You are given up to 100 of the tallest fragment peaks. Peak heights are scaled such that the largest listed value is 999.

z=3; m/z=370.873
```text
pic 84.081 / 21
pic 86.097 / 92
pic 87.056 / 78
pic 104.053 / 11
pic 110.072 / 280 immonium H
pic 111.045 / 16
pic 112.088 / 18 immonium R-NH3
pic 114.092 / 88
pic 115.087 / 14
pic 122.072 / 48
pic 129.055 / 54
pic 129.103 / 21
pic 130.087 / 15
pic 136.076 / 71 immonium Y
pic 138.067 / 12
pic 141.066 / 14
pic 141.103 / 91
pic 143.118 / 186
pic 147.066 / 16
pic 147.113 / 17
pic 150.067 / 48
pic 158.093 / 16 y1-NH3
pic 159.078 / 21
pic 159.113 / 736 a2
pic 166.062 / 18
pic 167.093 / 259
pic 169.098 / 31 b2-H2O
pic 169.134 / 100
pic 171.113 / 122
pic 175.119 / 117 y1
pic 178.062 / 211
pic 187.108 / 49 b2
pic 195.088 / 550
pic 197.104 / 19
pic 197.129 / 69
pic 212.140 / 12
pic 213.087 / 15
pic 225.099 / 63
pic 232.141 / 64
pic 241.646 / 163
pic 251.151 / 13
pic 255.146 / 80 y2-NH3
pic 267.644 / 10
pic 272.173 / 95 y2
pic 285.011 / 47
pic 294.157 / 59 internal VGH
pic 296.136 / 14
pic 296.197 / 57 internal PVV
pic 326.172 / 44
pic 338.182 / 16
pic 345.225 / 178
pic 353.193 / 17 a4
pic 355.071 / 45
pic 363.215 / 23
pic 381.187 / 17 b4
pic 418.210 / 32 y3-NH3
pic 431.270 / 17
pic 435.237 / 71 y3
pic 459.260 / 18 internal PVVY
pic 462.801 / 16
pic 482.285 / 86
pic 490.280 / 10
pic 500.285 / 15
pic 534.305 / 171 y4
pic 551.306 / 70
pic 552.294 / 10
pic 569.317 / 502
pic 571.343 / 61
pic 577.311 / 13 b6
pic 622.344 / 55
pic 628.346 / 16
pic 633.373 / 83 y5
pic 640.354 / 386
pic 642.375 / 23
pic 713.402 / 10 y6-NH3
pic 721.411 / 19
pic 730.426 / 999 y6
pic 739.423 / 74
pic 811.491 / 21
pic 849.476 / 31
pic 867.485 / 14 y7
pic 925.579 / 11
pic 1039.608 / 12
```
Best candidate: SVGHPVVYPR
P(correct): 99%
Formula: C51H79N15O13; Calculated mass: 1109.5982 Da; Backbone bonds with an ion: 8 of 9; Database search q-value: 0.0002; Protein's organism: Streptomyces rimosus; Residues whose order the peaks leave open: S1-V2

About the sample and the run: Material from Streptomyces rimosus subsp. rimosus was analysed. Recorded for this sample: material: cells. Protein cleavage by trypsin. Recorded on Q Exactive HF. Where isotope peaks gave a fragment's charge, it was converted to its singly charged m/z.